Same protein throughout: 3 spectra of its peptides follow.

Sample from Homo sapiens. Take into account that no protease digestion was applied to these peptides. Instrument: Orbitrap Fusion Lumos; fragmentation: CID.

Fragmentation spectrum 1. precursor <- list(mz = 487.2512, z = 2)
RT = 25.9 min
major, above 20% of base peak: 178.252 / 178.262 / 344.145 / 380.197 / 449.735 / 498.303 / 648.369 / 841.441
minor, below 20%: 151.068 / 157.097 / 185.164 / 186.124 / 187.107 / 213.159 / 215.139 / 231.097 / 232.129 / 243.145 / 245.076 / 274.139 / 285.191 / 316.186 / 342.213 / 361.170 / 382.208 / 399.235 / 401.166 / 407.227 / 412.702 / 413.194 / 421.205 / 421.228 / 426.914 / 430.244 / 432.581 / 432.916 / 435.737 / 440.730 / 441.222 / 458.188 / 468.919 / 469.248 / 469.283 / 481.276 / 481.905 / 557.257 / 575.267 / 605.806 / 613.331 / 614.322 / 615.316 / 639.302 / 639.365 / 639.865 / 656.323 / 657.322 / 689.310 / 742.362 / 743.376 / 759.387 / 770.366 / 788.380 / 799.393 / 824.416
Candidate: GKVNVDEVGG
Assignment confidence: 99%
Matched peaks: {"157.10": "VG internal", "186.12": "b2", "232.13": "y3", "245.08": "DE internal", "285.19": "b3", "342.21": "KVN internal", "344.15": "VDE internal", "361.17": "y4", "382.21": "b4-NH3", "399.24": "b4", "401.17": "DEVG internal", "421.23": "b8++", "440.73": "b9-H2O++", "441.22": "b9-NH3++", "449.74": "b9++", "458.19": "y5-H2O", "481.28": "b5-NH3", "498.30": "b5", "557.26": "y6-H2O", "575.27": "y6", "613.33": "b6", "689.31": "y7", "770.37": "y8-H2O", "788.38": "y8", "824.42": "b8-NH3", "841.44": "b8"}

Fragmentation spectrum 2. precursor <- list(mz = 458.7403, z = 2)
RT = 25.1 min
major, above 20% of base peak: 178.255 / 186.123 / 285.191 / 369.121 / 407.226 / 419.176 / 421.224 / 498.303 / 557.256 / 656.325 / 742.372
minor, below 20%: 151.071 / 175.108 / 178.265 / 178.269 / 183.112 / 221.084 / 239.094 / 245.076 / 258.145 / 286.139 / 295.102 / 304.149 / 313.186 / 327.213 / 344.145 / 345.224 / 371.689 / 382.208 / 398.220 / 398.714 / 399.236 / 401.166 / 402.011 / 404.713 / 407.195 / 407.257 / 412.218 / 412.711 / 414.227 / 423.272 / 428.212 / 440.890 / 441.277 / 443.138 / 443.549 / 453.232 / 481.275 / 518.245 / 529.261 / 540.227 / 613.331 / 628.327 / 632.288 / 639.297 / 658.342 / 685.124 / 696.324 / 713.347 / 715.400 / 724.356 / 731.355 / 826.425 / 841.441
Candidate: GKVNVDEVG
Assignment confidence: 99%
Matched peaks: {"175.11": "y2", "186.12": "b2", "245.08": "DE internal", "285.19": "b3", "286.14": "y3-H2O", "304.15": "y3", "313.19": "VNV internal", "344.15": "VDE internal", "371.69": "b7++", "382.21": "b4-NH3", "399.24": "b4", "401.17": "y4-H2O", "412.22": "b8-H2O++", "412.71": "b8-NH3++", "419.18": "y4", "421.22": "b8++", "428.21": "VNVD internal", "481.28": "b5-NH3", "498.30": "b5", "518.25": "y5", "613.33": "b6", "632.29": "y6", "713.35": "y7-H2O", "724.36": "b7-H2O", "731.36": "y7", "742.37": "b7", "841.44": "b8"}

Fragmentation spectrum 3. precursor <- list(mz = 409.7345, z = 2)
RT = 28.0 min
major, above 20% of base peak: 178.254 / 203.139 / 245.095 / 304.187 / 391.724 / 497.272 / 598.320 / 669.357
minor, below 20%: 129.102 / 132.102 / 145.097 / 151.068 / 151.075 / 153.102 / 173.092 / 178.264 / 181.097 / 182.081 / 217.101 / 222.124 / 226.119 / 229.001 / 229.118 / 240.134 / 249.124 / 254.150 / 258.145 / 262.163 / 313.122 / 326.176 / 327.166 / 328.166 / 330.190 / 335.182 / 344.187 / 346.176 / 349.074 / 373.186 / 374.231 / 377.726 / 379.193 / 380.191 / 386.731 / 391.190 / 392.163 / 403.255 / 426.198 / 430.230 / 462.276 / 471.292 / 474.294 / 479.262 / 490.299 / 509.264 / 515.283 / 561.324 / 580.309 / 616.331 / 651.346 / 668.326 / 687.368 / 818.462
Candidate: EKSAVTAL
Assignment confidence: 99%
Matched peaks: {"132.10": "y1", "145.10": "TA-CO internal", "173.09": "TA internal", "203.14": "y2", "240.13": "b2-H2O", "258.15": "b2", "304.19": "y3", "327.17": "b3-H2O", "335.18": "b7-H2O++", "344.19": "b7++", "403.26": "y4", "474.29": "y5", "497.27": "b5-H2O", "515.28": "b5", "561.32": "y6", "598.32": "b6-H2O", "616.33": "b6", "669.36": "b7-H2O", "687.37": "b7", "818.46": "p"}

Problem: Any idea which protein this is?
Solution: Hemoglobin subunit beta (HBB, P68871).

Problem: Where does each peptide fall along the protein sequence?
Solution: EKSAVTAL (8-15), GKVNVDEVG (17-25), GKVNVDEVGG (17-26).

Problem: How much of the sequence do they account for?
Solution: Coverage: 18 of 147 residues, 12%.